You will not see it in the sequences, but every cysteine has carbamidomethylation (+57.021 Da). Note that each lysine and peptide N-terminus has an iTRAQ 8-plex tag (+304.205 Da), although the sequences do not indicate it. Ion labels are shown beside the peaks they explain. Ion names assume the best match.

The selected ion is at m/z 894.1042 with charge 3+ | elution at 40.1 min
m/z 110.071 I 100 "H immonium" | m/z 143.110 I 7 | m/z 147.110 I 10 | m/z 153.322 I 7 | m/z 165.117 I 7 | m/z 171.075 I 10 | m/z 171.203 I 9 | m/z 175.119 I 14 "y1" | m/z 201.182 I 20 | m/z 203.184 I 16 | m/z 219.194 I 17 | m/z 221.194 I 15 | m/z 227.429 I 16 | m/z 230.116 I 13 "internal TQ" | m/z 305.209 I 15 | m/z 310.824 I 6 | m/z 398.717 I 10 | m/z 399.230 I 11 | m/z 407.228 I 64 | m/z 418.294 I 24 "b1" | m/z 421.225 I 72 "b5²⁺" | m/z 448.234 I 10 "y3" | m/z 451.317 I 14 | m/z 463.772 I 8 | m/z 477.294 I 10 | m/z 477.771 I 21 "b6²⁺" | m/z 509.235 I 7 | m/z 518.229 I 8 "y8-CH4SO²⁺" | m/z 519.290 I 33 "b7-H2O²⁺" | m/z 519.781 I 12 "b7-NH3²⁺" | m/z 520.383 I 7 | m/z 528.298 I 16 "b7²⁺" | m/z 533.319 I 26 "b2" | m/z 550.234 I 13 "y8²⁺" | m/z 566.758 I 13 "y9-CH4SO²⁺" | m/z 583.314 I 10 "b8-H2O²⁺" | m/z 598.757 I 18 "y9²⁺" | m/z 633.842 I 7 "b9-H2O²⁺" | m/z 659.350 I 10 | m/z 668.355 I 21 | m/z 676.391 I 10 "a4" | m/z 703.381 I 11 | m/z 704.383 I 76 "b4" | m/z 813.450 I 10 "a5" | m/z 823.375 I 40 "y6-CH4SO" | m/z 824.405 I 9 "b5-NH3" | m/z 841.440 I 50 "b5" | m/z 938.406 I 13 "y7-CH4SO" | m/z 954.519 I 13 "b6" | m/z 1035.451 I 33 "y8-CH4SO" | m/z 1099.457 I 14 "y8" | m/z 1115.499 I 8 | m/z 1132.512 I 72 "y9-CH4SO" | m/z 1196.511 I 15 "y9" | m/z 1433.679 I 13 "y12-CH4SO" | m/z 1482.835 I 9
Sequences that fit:
* LDGNHITQTSLPPDM(ox)YECLR (near certain, 99%)
Modified residues: oxidation on M15 | Intensity explained: 69% | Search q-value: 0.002 | Neutral mass: 2679.291 Da | Residues whose order the peaks leave open: G3-N4, Q8-L11, P13-E17, C18-L19

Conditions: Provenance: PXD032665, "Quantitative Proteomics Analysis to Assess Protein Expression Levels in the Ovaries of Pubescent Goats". Sample from Capra hircus. Recorded for this sample: strain: Anhui white goat; material: ovary; itraq mix: prepubertal and pubertal ovaries. Protease used: trypsin. Acquisition was done on Q Exactive HF.